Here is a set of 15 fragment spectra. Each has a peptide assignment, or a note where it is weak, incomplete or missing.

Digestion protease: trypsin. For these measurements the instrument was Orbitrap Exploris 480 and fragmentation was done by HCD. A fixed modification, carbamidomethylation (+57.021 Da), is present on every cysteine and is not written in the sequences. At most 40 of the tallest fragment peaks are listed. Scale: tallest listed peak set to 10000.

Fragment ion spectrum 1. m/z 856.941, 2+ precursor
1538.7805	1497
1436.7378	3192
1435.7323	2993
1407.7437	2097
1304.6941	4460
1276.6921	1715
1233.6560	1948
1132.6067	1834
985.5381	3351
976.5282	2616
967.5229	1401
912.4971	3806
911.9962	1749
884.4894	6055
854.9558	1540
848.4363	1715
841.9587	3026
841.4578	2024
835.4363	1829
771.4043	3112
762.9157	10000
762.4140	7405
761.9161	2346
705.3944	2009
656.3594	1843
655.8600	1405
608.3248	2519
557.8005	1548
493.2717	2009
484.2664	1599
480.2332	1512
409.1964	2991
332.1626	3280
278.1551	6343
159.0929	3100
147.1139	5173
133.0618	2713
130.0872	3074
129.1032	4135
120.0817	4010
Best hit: [Carbamyl]-LDRTEIITFTAMMK (30%)
Precursor neutral mass: 1711.867 Da
Annotated peaks:
ion	m/z
immonium F	120.0817
a1	129.1032
y1-NH3	130.0872
y1	147.1139
y2	278.1551
y3	409.1964
y4	480.2332
b8-H2O++	484.2664
b8++	493.2717
b9-H2O++	557.8005
b10-H2O++	608.3248
b6	771.4043
precursor-NH3++	848.4363
b7	884.4894
b8-H2O	967.5229
b8	985.5381
b9	1132.6067
b10	1233.6560
a11	1276.6921
b11	1304.6941
a12	1407.7437
b12	1435.7323
b12 isotope	1436.7378
y13-H2O	1538.7805

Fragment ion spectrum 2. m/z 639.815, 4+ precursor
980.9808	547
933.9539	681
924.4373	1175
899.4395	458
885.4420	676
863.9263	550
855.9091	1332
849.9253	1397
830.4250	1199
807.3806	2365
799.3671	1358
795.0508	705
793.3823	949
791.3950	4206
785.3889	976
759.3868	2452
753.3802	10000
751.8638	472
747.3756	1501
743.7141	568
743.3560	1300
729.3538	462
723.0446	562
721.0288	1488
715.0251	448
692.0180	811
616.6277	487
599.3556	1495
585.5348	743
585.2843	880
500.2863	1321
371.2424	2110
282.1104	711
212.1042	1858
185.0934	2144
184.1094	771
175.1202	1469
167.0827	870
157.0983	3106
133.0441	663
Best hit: unidentified
Precursor neutral mass: 2555.231 Da

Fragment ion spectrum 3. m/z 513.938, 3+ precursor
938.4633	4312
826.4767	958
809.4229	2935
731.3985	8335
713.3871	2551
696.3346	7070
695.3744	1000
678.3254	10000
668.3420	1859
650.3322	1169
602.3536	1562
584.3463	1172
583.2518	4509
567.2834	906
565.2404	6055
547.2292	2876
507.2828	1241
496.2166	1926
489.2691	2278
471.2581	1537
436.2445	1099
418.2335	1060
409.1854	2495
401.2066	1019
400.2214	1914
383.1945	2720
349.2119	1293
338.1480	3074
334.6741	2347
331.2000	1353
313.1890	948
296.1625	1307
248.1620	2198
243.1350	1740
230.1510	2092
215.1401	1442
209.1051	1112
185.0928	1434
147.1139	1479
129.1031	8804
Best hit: no reliable match
Precursor neutral mass: 1538.792 Da

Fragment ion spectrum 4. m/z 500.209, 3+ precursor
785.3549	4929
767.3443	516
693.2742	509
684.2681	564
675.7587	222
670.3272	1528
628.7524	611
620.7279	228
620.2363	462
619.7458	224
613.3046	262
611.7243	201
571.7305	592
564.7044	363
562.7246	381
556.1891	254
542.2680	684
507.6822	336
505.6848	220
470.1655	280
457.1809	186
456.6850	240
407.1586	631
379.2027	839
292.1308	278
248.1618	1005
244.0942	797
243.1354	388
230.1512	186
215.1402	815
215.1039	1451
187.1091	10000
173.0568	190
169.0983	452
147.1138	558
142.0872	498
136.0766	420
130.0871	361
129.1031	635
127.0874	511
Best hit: LENPDEACAVSQK, carrying a calcium ion in place of two protons (+37.947 Da) at an undetermined site (40%)
Precursor neutral mass: 1497.605 Da
Annotated peaks:
ion	m/z
y1-H2O	129.1031
y1-NH3	130.0871
y1	147.1138
a2	215.1402
b2	243.1354
y10-H2O++	562.7246
y10++	571.7305
y11-H2O++	619.7458
y11-NH3++	620.2363
y11++	628.7524
y12-H2O++	684.2681
y12++	693.2742

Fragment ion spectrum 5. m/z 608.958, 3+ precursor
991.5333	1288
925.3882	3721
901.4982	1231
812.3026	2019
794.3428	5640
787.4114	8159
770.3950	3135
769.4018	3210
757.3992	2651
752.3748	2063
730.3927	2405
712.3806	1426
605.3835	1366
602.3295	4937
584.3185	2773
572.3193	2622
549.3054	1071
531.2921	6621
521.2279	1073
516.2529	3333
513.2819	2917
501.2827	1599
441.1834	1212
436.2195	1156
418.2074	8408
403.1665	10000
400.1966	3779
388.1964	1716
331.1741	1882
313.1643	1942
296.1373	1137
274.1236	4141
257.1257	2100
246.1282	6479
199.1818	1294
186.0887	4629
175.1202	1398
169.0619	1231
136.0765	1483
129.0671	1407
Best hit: unidentified
Precursor neutral mass: 1823.852 Da

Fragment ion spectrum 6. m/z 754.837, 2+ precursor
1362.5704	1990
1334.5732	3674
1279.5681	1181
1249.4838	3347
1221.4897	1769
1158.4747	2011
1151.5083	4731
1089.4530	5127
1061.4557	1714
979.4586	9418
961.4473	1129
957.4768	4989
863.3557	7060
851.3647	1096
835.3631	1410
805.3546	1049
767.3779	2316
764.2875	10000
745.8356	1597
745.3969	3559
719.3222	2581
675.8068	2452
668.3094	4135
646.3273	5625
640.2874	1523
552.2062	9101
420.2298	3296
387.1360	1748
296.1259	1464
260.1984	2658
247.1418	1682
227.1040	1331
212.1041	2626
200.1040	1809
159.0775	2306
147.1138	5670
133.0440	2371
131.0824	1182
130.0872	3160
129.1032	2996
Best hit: ASAQGDPDVPECLK and a sodium ion in place of a proton (+21.982 Da), position not fixed by the fragments (90%)
Precursor neutral mass: 1507.659 Da
Annotated peaks:
ion	m/z
y1-H2O	129.1032
y1-NH3	130.0872
a2	131.0824
immonium C(cam)	133.0440
y1	147.1138
b2	159.0775
int AQ	200.1040
b3-H2O	212.1041
int PE	227.1040
y2	260.1984
int PEC	387.1360
y3	420.2298
y11++	640.2874
y5	646.3273
y12++	675.8068
y13++	719.3222
y6	745.3969
precursor-H2O++	745.8356
b8	764.2875
a9	835.3631
b9	863.3557
y8-H2O	961.4473
y8	979.4586
a11	1061.4557
b11	1089.4530
y10	1151.5083
a12	1221.4897
b12	1249.4838
y11	1279.5681
a13	1334.5732
b13	1362.5704

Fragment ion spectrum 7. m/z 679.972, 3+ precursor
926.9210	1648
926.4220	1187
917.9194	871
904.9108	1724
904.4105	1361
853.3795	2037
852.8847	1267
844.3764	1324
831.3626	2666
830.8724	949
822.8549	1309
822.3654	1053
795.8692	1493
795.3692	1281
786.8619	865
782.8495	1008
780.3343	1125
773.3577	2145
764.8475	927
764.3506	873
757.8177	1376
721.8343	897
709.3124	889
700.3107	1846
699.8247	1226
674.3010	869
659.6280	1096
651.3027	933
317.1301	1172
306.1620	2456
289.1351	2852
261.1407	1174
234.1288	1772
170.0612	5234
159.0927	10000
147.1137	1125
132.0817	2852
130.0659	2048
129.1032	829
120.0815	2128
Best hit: WFDFPFTREEALQADK, carrying a calcium ion in place of two protons (+37.947 Da) at an undetermined site (40%)
Precursor neutral mass: 2036.894 Da
Annotated peaks:
ion	m/z
immonium F	120.0815
y1-H2O	129.1032
y1	147.1137
immonium W	159.0927
a2	306.1620
precursor-NH3+++	674.3010
y12++	721.8343
b12-H2O++	780.3343
y13-NH3++	786.8619
y13++	795.3692
y13++ isotope	795.8692
b6-H2O	822.3654
b13-H2O++	844.3764
y14++	852.8847
b13++	853.3795
y15-NH3++	917.9194
y15++	926.4220
y15++ isotope	926.9210

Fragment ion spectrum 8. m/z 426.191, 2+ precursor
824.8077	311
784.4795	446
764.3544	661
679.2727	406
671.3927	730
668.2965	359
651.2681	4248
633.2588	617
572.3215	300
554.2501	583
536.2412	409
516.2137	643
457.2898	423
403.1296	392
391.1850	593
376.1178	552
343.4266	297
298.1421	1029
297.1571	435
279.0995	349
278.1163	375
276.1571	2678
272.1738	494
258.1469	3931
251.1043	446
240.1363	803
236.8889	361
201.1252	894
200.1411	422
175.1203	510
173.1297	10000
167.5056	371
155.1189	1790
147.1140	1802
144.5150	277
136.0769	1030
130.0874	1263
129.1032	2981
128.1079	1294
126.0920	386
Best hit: SIN[Ammonia-loss]YDEK (75%)
Precursor neutral mass: 850.367 Da
Annotated peaks:
ion	m/z
y1-H2O	129.1032
y1-NH3	130.0874
immonium Y	136.0769
y1	147.1140
a2	173.1297
b2	201.1252
int YD-CO	251.1043
y2-H2O	258.1469
y2	276.1571
int YD	279.0995
b3	298.1421
int N[Ammonia-loss]YD	376.1178
y3	391.1850
y4-H2O	536.2412
y4	554.2501
y5-H2O	633.2588
y5	651.2681
y6	764.3544

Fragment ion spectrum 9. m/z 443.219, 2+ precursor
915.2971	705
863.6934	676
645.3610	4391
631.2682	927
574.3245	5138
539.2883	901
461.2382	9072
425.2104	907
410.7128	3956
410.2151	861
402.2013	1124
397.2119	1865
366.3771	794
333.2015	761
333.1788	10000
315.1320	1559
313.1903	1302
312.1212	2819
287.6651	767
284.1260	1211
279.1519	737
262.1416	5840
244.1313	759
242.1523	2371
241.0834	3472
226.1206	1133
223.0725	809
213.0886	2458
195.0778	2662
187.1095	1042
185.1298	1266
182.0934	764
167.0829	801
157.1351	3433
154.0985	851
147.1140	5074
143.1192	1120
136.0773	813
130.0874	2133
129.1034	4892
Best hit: [Glu->pyro-Glu]-EEALQADK (75%)
Precursor neutral mass: 884.423 Da
Annotated peaks:
ion	m/z
y1-H2O	129.1034
y1-NH3	130.0874
y1	147.1140
int AL-CO	157.1351
int AL	185.1298
a2	213.0886
b2-H2O	223.0725
b2	241.0834
int LQ	242.1523
y2-H2O	244.1313
y2	262.1416
y5-NH3++	279.1519
a3	284.1260
y5++	287.6651
b3	312.1212
int ALQ	313.1903
int QAD	315.1320
y3	333.1788
a4	397.2119
b4	425.2104
y4	461.2382
y5	574.3245
y6	645.3610

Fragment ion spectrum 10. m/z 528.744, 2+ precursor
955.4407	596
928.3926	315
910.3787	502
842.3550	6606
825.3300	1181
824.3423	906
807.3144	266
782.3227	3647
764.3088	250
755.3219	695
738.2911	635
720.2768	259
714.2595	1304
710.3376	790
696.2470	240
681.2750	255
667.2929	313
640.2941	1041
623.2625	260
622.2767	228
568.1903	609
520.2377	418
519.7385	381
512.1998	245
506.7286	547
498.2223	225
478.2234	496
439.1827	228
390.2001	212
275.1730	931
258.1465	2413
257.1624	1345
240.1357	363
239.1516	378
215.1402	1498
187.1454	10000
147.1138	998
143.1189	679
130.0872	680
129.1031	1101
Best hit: TLSDVEDQK + a sodium ion in place of a proton (+21.982 Da) (site open) (90%)
Precursor neutral mass: 1055.473 Da
Annotated peaks:
ion	m/z
y1-H2O	129.1031
y1-NH3	130.0872
y1	147.1138
a2	187.1454
b2	215.1402
y2-H2O	257.1624
y2-NH3	258.1465
y2	275.1730
y3	390.2001
b4	439.1827
y8++	478.2234
precursor-H2O++	519.7385
precursor-NH3++	520.2377
b6	667.2929
y6-NH3	738.2911
y6	755.3219
b7-H2O	764.3088
b7	782.3227
y7-H2O	824.3423
y7-NH3	825.3300
y7	842.3550
b8	910.3787
y8	955.4407

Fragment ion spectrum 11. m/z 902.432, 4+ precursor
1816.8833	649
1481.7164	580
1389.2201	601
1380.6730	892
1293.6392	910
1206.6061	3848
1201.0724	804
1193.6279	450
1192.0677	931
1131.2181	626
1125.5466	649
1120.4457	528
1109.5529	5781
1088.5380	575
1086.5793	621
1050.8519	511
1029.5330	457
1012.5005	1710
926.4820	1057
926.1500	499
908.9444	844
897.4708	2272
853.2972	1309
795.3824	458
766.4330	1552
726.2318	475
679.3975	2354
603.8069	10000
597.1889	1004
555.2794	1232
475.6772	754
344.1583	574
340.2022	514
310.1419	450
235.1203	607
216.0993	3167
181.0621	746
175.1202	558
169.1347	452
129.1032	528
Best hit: SQQNDEEPVATSQLLKPHTTSSPPDMSPFFLR with a sodium ion in place of a proton (+21.982 Da) (unlocalised) (90%)
Precursor neutral mass: 3605.699 Da
Annotated peaks:
ion	m/z
y1	175.1202
b2	216.0993
int PH	235.1203
int PPD	310.1419
y5++	340.2022
b3	344.1583
y9++	555.2794
y10++	603.8069
y5	679.3975
y6	766.4330
b7	853.2972
y7	897.4708
y16++	908.9444
y8	1012.5005
y18++	1029.5330
y29+++	1088.5380
y9	1109.5529
y30+++	1131.2181
b22-H2O++	1192.0677
y21++	1193.6279
b22++	1201.0724
y10	1206.6061
y11	1293.6392
y12	1380.6730
y13	1481.7164
y16	1816.8833

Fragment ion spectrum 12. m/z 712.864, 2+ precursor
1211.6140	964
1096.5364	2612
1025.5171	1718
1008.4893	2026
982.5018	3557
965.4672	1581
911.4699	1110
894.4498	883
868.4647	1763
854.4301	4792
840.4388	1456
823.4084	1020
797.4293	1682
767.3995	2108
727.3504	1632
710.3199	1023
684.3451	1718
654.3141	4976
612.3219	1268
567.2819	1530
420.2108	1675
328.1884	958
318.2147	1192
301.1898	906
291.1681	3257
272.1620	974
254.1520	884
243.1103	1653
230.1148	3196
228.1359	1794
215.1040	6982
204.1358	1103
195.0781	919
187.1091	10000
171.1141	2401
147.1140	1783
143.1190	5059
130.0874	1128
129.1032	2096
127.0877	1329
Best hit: GITQNALDYMK[Carbamyl]K (90%)
Precursor neutral mass: 1423.713 Da
Annotated peaks:
ion	m/z
y1-H2O	129.1032
y1-NH3	130.0874
a2	143.1190
y1	147.1140
b2	171.1141
b3-H2O	254.1520
b3	272.1620
y2-NH3	301.1898
y2	318.2147
y4	612.3219
y5-NH3	710.3199
y5	727.3504
y6-NH3	823.4084
y6	840.4388
y7-NH3	894.4498
y7	911.4699
y8-NH3	1008.4893
y8	1025.5171

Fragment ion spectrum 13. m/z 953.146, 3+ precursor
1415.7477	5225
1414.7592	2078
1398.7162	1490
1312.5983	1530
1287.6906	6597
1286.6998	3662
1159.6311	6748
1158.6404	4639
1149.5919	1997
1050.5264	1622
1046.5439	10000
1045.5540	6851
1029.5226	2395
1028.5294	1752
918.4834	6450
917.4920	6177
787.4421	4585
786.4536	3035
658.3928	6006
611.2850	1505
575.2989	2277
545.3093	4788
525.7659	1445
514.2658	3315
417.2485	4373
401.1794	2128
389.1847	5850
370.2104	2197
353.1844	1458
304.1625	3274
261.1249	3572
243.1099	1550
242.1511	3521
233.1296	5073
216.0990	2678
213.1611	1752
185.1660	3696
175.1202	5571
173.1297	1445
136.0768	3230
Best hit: SAGGQLNSSGPSASQLQQLQMQLQLER picked at isotope +1 (50%); else SAGGQLN[Deamidated]SSGPSASQLQQLQMQLQLER (10%); else SAGGQLNSSGPSASQLQQ[Deamidated]LQMQLQLER (10%); else SAGGQLNSSGPSASQLQ[Deamidated]QLQMQLQLER (10%)
Precursor neutral mass: 2856.416 Da (M+1 peak)
Annotated peaks, taking the likeliest candidate:
ion	m/z
y1	175.1202
b3	216.0990
int QL	242.1511
int GGQ	243.1099
y2	304.1625
int QLQ	370.2104
b5	401.1794
y3	417.2485
b6	514.2658
y4	545.3093
b7-NH3	611.2850
y5	658.3928
y6	786.4536
y7	917.4920
y8-NH3	1028.5294
y8	1045.5540
y9	1158.6404
y10	1286.6998
b15-NH3	1312.5983
y11	1414.7592

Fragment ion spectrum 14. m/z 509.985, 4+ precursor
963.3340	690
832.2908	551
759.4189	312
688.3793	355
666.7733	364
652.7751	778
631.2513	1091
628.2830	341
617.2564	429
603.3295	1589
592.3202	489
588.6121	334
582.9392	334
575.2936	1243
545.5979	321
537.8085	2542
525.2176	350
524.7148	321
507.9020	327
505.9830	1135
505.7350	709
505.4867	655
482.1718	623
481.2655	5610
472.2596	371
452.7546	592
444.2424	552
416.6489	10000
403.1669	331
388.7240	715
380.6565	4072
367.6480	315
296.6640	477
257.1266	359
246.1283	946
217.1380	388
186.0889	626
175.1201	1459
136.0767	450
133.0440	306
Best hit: none found
Precursor neutral mass: 2035.911 Da

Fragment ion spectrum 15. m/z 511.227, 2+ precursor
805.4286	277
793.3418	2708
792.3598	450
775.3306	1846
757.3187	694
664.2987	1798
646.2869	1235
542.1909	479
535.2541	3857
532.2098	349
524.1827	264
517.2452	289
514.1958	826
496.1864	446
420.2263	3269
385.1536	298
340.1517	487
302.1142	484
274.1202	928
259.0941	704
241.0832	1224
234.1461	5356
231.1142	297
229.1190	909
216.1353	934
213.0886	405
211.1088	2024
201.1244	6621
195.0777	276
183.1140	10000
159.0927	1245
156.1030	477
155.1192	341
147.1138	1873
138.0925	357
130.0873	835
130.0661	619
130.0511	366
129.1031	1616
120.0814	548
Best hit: EVEEN[Deamidated]WSK (99%)
Precursor neutral mass: 1020.439 Da
Annotated peaks:
ion	m/z
y1-H2O	129.1031
y1-NH3	130.0873
y1	147.1138
immonium W	159.0927
a2	201.1244
b2-H2O	211.1088
y2-H2O	216.1353
b2	229.1190
y2	234.1461
int EE-H2O	241.0832
int EE	259.0941
int WS	274.1202
int N[Deamidated]W	302.1142
b3-H2O	340.1517
y3	420.2263
y4-H2O	517.2452
y4	535.2541
y5-H2O	646.2869
y5	664.2987
y6-H2O	775.3306
y6	793.3418